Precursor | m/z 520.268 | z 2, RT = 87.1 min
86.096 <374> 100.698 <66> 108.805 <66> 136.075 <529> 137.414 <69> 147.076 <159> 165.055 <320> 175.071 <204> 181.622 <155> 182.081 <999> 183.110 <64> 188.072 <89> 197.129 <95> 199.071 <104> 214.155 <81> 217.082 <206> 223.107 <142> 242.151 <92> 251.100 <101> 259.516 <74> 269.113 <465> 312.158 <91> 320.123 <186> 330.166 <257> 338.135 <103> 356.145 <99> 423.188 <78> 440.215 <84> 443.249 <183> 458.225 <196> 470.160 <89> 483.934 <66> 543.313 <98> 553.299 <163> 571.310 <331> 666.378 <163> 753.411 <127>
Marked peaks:
86.10  Imm-L/I
136.08  Imm-Y
147.08  internal SS-CO
175.07  internal SS
182.08  y1
199.07  internal SE-H2O
214.16  a2
217.08  internal SE
242.15  b2
251.10  y2-H2O
269.11  y2
312.16  b3-NH3
330.17  internal LSE
338.14  y3-H2O
356.15  y3
440.22  b4-H2O
443.25  internal LSEL
458.23  b4
543.31  a5
553.30  b5-H2O
571.31  b5
666.38  b6-H2O
753.41  b7-H2O
Peptide matches:
  QLSELISSY [confident]
Chemical formula: C46H74N10O17
Monoisotopic mass: 1038.5233 Da
Matched intensity: 77%
Specificity: one end was not made by the enzyme
Order not fixed by the main ion series: Q1-L2, S3-E4

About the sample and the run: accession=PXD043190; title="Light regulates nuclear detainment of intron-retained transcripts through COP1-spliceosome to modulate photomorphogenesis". Source organism: Arabidopsis thaliana. Sample conditions: genotype: DCS2 overexpression (YFP tag); treatment: immunoprecipitation bait DCS2 (YFP tag). Proteins were digested with trypsin. Instrument: Orbitrap Fusion; fragmentation: HCD.